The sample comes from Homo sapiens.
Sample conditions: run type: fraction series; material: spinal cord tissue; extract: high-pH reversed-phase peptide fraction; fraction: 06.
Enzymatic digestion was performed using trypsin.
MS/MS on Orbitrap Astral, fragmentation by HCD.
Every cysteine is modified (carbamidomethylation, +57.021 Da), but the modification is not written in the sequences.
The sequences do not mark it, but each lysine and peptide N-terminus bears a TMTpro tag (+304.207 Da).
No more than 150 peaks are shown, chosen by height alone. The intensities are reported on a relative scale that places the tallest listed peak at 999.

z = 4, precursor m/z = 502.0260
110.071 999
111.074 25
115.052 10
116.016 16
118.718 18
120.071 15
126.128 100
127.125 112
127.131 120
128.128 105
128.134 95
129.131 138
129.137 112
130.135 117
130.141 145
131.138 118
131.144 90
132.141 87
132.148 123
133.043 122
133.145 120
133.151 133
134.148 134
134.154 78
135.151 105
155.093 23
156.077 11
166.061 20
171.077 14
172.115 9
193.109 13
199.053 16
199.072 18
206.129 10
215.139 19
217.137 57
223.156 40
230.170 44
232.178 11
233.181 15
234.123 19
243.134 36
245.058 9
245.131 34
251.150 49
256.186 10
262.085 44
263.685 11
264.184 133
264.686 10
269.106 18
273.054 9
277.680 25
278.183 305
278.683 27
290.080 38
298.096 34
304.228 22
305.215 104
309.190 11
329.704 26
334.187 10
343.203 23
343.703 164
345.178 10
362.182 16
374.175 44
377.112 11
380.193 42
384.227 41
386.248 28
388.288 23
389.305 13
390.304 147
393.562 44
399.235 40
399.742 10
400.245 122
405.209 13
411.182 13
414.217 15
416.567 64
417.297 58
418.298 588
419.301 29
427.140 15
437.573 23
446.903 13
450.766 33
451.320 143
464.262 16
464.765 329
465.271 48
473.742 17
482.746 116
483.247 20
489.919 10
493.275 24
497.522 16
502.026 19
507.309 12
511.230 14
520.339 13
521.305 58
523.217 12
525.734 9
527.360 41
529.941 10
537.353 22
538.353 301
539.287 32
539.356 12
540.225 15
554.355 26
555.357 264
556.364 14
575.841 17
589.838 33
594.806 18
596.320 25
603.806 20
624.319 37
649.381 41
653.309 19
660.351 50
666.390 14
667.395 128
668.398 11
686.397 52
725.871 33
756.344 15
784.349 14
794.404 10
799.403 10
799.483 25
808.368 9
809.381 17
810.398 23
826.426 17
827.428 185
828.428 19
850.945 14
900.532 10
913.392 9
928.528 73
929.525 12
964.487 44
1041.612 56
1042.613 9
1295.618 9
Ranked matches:
1. LHMLELHCESK, probability 99%
PTMs: only the fixed ones; Calculated monoisotopic mass: 2004.0782 Da; Share of listed intensity explained: 86%; Cleavages seen: 10 of 10; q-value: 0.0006; Organism: Homo sapiens
Interpreted peaks: 451.320 y1, 538.353 y2, 667.395 y3, 827.428 y4, 414.217 y4 2+, 964.487 y5, 482.746 y5 2+, 539.287 y6 2+, 603.806 y7 2+, 660.351 y8 2+, 725.871 y9 2+, 794.404 y10 2+, 529.941 y10 3+, 418.298 b1, 555.357 b2, 278.183 b2 2+, 686.397 b3, 343.703 b3 2+, 799.483 b4, 400.245 b4 2+, 928.528 b5, 464.765 b5 2+, 1041.612 b6, 521.305 b6 2+, 589.838 b7 2+, 393.562 b7 3+, 446.903 b8 3+, 489.919 b9 3+, 520.339 y2-H2O, 649.381 y3-H2O, 810.398 y4-NH3, 405.209 y4-H2O 2+, 473.742 y5-H2O 2+, 594.806 y7-H2O 2+, 537.353 b2-H2O, 390.304 a1, 527.360 a2, 900.532 a5, 497.522 precursor-H2O 4+, 502.026 precursor 4+, 215.139 internal LE-CO, 217.137 internal ML-CO, 223.156 internal LH-CO, 243.134 internal LE, 245.131 internal ML, 251.150 internal LH, 262.085 internal CE-CO, 269.106 internal HM, 290.080 internal CE, 298.096 internal HC, 362.182 internal ELH-H2O, 374.175 internal MLE, 377.112 internal CES, 380.193 internal ELH, 411.182 internal LHC, 427.140 internal HCE, 493.275 internal LELH, 511.230 internal HMLE, 540.225 internal ELHC, 110.071 imm. H, 133.043 imm. C(cam), 305.215 tag ion, 126.128 tag reporter, 127.125 tag reporter, 127.131 tag reporter, 128.128 tag reporter, 128.134 tag reporter, 129.131 tag reporter, 129.137 tag reporter, 130.135 tag reporter, 130.141 tag reporter, 131.138 tag reporter, 131.144 tag reporter, 132.141 tag reporter, 132.148 tag reporter, 133.145 tag reporter, 133.151 tag reporter, 134.148 tag reporter, 134.154 tag reporter, 135.151 tag reporter, 111.074 imm. H 13C, 278.683 b2 2+ 13C, 419.301 b1 13C, 465.271 b5 2+ 13C, 483.247 y5 2+ 13C, 539.356 y2 13C, 556.364 b2 13C, 668.398 y3 13C, 828.428 y4 13C, 929.525 b5 13C, 1042.613 b6 13C